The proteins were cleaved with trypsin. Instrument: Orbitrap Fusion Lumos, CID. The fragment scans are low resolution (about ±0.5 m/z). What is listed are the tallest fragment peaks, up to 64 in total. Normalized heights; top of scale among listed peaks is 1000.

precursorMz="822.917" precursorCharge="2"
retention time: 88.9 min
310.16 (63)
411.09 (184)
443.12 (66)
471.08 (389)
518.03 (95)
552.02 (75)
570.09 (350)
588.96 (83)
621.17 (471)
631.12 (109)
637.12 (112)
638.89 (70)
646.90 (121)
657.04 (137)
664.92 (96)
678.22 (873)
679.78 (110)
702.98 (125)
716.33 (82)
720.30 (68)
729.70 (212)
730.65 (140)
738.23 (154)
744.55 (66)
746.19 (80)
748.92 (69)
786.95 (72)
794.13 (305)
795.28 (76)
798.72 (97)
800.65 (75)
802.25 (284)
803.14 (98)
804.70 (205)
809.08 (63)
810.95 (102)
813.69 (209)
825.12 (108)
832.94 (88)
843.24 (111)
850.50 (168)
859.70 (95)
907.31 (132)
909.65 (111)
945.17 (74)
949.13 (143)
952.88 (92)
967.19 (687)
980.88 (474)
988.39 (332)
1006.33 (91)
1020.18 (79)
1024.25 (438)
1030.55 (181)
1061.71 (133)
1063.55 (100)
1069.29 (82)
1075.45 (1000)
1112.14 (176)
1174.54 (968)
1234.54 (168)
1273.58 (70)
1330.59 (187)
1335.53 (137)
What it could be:
1. DAQGVVSYFGPITYK (99%)
Calculated monoisotopic mass: 1643.8195 Da
Share of listed intensity explained: 59%
Backbone bonds with an ion: 10 of 14
Order not shown by the fragments: D1-A2, Y8-F9, P11-I12, Y14-K15
Annotated peaks: 310.16 [y2], 411.09 [y3], 443.12 [a5], 471.08 [b5], 552.02 [b6-H2O], 570.09 [b6], 621.17 [y5], 678.22 [y6], 729.70 [y13²⁺], 802.25 [b8-H2O], 803.14 [b8-H2O M+1], 813.69 [parent-H2O²⁺], 967.19 [b9], 988.39 [y8], 1006.33 [b10-H2O], 1024.25 [b10], 1075.45 [y9], 1174.54 [y10], 1234.54 [b12], 1273.58 [y11], 1330.59 [y12], 1335.53 [b13]